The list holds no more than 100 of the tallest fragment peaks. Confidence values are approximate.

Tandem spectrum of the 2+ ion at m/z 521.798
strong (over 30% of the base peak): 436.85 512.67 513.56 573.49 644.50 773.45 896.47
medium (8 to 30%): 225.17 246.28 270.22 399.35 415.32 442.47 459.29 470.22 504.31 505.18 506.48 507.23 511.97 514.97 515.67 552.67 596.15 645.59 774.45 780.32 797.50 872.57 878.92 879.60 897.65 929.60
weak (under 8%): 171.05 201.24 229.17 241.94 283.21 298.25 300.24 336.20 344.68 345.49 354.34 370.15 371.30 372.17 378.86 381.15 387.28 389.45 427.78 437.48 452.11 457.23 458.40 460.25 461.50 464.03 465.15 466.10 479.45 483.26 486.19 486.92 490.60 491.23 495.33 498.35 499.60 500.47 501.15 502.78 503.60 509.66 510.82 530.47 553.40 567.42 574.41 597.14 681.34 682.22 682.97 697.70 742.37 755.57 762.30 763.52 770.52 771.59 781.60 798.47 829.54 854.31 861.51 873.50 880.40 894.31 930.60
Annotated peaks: 246.28 is y2, 459.29 is y4, 573.49 is y5, 644.50 is y6, 773.45 is y7, 872.57 is y8, 436.85 is y8(2+), 929.60 is y9, 270.22 is b3, 399.35 is b4, 470.22 is b5, 797.50 is b8, 896.47 is b9, 755.57 is y7-H2O, 567.42 is b6-NH3, 879.60 is b9-NH3, 371.30 is a4, 512.67 is p-H2O(2+), 460.25 is y4+i, 574.41 is y5+i, 645.59 is y6+i, 774.45 is y7+i, 798.47 is b8+i, 873.50 is y8+i, 880.40 is b9-NH3+i, 897.65 is b9+i, 930.60 is y9+i
Best match: LGVEANNVVK (almost certain, 99%)
Molecular formula: C45H79N13O15
Matched intensity: 55%
Backbone bonds with an ion: 8 of 9
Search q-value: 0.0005
Neutral mass: 1041.581 Da
Order not shown by the fragments: N7-V8

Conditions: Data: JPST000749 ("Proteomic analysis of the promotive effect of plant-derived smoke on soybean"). Sample details: organism: Glycine max (soybean). Protein cleavage by trypsin. The mass spectrometer used for acquisition was LTQ Orbitrap. Fragments were measured at unit resolution, so match them within 0.5 m/z.